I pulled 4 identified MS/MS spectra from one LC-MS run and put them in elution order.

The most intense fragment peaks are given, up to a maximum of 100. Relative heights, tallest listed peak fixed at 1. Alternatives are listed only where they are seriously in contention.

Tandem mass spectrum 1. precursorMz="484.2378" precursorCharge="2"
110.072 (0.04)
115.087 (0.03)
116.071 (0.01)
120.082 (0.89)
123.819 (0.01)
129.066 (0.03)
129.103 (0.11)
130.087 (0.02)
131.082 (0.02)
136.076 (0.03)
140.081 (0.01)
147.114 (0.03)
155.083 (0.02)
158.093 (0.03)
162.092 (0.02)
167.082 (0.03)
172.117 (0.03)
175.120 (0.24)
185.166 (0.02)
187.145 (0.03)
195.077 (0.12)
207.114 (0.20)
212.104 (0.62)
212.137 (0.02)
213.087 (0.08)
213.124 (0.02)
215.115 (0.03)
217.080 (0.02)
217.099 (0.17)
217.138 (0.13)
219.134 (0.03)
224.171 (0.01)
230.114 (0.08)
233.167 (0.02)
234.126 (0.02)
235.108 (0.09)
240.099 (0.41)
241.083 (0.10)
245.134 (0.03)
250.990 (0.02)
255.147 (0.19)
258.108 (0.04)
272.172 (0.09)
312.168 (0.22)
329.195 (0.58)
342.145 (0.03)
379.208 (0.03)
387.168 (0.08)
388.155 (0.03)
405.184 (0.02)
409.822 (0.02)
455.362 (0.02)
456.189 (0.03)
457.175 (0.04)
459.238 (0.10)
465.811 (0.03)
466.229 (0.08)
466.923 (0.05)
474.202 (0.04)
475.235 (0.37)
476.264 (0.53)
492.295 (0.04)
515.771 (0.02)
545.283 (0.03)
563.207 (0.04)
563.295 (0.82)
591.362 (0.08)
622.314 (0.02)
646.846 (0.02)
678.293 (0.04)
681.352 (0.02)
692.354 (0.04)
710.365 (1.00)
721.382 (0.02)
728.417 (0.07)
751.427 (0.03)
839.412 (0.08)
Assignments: {"immonium F": 120.08, "int GP": 155.08, "y1-NH3": 158.09, "y1": 175.12, "int FS-CO": 207.11, "int FS-H2O": 217.10, "a2": 230.11, "int FS": 235.11, "b2-H2O": 240.10, "b2-NH3": 241.08, "y2-NH3": 255.15, "b2": 258.11, "y2": 272.17, "y3-NH3": 312.17, "y3": 329.20, "b3-H2O": 387.17, "b3-NH3": 388.16, "b3": 405.18, "y4-NH3": 459.24, "b4-H2O": 474.20, "precursor-H2O²⁺": 475.24, "y4": 476.26, "y5-H2O": 545.28, "y5": 563.30, "b6-H2O": 678.29, "y6-H2O": 692.35, "y6": 710.37, "y7": 839.41}
Sequences that fit:
* QEFSFGPR | 0.99
Modifications: none; Cleavages seen: 7 of 7; Observed mass: 966.461 Da

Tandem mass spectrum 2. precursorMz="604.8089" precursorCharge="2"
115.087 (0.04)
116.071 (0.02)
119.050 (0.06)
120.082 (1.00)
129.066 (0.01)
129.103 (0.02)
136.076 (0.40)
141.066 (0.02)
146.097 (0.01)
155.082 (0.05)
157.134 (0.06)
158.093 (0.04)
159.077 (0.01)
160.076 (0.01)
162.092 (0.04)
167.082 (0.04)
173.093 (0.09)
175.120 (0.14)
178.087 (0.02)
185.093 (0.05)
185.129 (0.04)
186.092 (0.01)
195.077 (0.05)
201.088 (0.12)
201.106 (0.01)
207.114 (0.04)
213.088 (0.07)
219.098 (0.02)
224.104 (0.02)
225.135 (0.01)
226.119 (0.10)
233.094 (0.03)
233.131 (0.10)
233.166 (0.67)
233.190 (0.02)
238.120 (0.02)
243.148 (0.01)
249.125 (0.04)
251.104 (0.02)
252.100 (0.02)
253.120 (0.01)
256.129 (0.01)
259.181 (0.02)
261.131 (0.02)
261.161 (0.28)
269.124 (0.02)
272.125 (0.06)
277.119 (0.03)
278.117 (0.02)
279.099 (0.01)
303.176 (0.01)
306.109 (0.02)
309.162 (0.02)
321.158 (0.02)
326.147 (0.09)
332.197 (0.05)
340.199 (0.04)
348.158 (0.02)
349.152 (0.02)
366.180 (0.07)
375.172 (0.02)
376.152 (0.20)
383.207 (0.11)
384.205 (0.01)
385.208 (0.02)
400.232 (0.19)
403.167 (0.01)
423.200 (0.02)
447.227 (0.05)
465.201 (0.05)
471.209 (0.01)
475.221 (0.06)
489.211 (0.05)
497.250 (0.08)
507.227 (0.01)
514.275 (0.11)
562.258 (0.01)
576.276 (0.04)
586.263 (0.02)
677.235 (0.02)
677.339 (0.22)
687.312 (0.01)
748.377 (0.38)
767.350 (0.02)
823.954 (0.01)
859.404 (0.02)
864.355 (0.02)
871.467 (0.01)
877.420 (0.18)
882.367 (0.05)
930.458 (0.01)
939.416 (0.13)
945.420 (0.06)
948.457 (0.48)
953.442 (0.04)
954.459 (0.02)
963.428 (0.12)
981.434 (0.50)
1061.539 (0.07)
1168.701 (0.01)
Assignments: {"immonium F": 120.08, "immonium Y": 136.08, "int LA-CO": 157.13, "y1-NH3": 158.09, "int AE-CO": 173.09, "y1": 175.12, "int LA": 185.13, "int AE": 201.09, "int PQ": 226.12, "a2": 233.17, "b2-H2O": 243.15, "b2": 261.16, "int AEA": 272.13, "int YN": 278.12, "y2": 303.18, "b3": 332.20, "int AYN": 349.15, "y6-NH3²⁺": 366.18, "y3-NH3": 383.21, "int LAEA": 385.21, "y3": 400.23, "y4-NH3": 497.25, "y4": 514.28, "y5": 677.34, "y6": 748.38, "y7-H2O": 859.40, "y7": 877.42, "y8": 948.46, "y9": 1061.54}
Sequences that fit:
* FLAEAYNPQR | 0.99
Modifications: none; Cleavages seen: 9 of 9; Observed mass: 1207.603 Da

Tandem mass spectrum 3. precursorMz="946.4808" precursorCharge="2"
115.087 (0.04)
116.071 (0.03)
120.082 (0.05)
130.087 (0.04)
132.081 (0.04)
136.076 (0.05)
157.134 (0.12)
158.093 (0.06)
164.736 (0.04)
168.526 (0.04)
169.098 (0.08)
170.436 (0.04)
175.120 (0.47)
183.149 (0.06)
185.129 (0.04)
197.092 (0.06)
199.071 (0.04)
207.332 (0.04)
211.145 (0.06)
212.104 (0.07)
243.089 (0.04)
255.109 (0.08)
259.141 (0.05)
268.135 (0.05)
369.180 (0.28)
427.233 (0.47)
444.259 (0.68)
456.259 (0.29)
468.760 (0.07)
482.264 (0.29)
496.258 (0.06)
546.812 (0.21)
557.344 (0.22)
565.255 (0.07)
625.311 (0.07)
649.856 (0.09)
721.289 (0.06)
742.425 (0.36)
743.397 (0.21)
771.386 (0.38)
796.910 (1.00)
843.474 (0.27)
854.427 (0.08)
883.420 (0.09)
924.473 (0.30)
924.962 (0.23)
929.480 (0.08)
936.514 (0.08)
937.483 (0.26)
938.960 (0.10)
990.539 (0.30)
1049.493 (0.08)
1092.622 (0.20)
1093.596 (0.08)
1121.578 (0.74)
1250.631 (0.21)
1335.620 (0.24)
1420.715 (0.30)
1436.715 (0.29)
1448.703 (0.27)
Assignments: {"immonium F": 120.08, "a2": 157.13, "y1-NH3": 158.09, "int PA": 169.10, "y1": 175.12, "int LP-CO": 183.15, "b2": 185.13, "int LP": 211.15, "y2-NH3": 259.14, "y4-NH3": 427.23, "y4": 444.26, "b4": 456.26, "y5": 557.34, "b5-NH3": 625.31, "y7": 742.43, "b6": 771.39, "y13²⁺": 796.91, "y8": 843.47, "y14²⁺": 854.43, "precursor-H2O²⁺": 937.48, "y9": 990.54, "b8": 1049.49, "y10": 1121.58, "y11": 1250.63, "b11": 1335.62, "a12": 1420.72, "y12": 1436.72, "b12": 1448.70}
Sequences that fit:
* ALDRWEMFTGQLPATR | 0.99
Modifications: none; Cleavages seen: 11 of 15; Observed mass: 1890.947 Da

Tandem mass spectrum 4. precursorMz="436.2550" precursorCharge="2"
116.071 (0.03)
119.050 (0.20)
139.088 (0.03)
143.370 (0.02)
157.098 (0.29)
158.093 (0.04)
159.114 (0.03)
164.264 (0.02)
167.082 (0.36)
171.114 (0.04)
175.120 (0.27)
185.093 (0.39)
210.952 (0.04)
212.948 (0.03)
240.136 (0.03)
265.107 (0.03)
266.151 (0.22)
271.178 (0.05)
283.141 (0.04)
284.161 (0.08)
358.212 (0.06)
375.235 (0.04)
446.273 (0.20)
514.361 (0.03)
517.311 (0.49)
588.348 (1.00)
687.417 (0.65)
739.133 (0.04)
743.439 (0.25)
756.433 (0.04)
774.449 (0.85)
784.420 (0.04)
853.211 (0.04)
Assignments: {"a2": 157.10, "y1-NH3": 158.09, "b2-H2O": 167.08, "int VA": 171.11, "y1": 175.12, "b2": 185.09, "b3-H2O": 266.15, "y2-NH3": 271.18, "b3": 284.16, "y3-NH3": 358.21, "y3": 375.24, "y4": 446.27, "y5": 517.31, "y6": 588.35, "y7": 687.42, "y8-H2O": 756.43, "y8": 774.45}
Sequences that fit:
* PSVAAASIR | 0.99
Modifications: none; Cleavages seen: 7 of 8; Observed mass: 870.495 Da

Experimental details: The sample comes from Homo sapiens. Fragmentation type: HCD.